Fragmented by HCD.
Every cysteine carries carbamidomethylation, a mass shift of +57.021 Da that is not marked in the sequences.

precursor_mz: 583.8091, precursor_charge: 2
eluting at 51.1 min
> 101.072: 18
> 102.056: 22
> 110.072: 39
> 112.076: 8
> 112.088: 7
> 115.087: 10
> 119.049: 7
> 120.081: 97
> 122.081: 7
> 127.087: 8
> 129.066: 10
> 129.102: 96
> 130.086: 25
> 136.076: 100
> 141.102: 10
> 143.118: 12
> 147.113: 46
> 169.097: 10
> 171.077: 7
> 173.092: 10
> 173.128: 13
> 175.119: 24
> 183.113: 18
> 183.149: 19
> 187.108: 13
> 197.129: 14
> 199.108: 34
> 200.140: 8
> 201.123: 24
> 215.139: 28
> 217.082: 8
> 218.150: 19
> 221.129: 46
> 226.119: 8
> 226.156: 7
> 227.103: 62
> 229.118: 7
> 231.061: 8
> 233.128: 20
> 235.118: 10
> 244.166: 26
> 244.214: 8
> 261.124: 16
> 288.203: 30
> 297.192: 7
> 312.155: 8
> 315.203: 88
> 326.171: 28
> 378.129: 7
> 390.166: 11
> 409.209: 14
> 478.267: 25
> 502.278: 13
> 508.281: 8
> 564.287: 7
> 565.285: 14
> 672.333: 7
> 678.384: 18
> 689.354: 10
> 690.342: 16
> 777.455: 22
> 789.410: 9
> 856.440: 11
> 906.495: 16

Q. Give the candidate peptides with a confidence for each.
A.
  YPEVTVYPAK (99%)

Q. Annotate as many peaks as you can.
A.
  147.113 y1
  218.150 y2
  315.203 y3
  478.267 y4
  678.384 y6
  777.455 y7
  906.495 y8
  502.278 y9++
  261.124 b2
  390.166 b3
  689.354 b6
  129.102 y1-H2O
  130.086 y1-NH3
  200.140 y2-H2O
  201.123 y2-NH3
  297.192 y3-H2O
  233.128 a2
  326.171 internal PEV
  102.056 E immonium
  136.076 Y immonium

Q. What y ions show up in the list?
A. y1, y2, y3, y4, y6, y7, y8 and y9.

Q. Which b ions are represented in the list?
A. b2, b3 and b6.